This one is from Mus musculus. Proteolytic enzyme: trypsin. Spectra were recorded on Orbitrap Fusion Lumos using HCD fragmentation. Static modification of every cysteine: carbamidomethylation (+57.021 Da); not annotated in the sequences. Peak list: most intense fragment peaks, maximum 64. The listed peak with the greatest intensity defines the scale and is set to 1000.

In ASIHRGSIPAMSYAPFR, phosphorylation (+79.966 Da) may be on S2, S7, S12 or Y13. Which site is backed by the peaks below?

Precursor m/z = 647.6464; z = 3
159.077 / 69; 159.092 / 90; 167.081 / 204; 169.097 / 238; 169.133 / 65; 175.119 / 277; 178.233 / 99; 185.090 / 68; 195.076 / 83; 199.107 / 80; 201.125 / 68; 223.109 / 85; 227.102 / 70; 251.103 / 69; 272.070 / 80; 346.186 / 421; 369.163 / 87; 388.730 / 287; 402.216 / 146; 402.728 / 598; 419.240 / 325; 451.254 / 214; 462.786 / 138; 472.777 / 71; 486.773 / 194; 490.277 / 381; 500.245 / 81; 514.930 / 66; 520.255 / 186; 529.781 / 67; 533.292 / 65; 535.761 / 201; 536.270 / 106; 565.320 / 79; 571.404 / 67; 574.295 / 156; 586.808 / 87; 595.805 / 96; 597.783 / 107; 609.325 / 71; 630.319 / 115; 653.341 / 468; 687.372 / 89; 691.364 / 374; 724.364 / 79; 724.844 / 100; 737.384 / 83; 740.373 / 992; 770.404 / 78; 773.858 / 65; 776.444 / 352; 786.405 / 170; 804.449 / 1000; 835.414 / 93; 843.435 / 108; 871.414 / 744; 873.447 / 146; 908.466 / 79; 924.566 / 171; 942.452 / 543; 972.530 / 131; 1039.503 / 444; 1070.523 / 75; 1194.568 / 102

Position of the modification: S7. Written out: ASIHRGS(ph)IPAMSYAPFR. b2 at 159.077 and b5 at 565.320 can be explained by S7 but not by S2. What is seen for y6 at 740.373, y7 at 871.414 and y8 at 942.452 fits S7 and does not fit S12. The modification must be on S7, not on Y13, to fit y6 at 740.373, y7 at 871.414 and y8 at 942.452.

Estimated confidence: near certain
Peak labels:
m/z 175.119: y1
m/z 419.240: y3
m/z 490.277: y4
m/z 653.341: y5
m/z 740.373: y6
m/z 871.414: y7
m/z 942.452: y8
m/z 1039.503: y9
m/z 520.255: y9^2
m/z 159.077: b2
m/z 565.320: b5
m/z 500.245: b9^2
m/z 1070.523: b10
m/z 535.761: b10^2
m/z 402.216: y3-NH3
m/z 786.405: y14-H3PO4^2
m/z 691.364: b7-H3PO4
m/z 346.186: b7-H3PO4^2
m/z 804.449: b8-H3PO4
m/z 402.728: b8-H3PO4^2
m/z 451.254: b9-H3PO4^2
m/z 972.530: b10-H3PO4
m/z 486.773: b10-H3PO4^2
m/z 595.805: b12-H3PO4^2
m/z 169.097: int(PA)
m/z 201.125: int(SI)
m/z 223.109: int(SY-CO)
m/z 251.103: int(SY)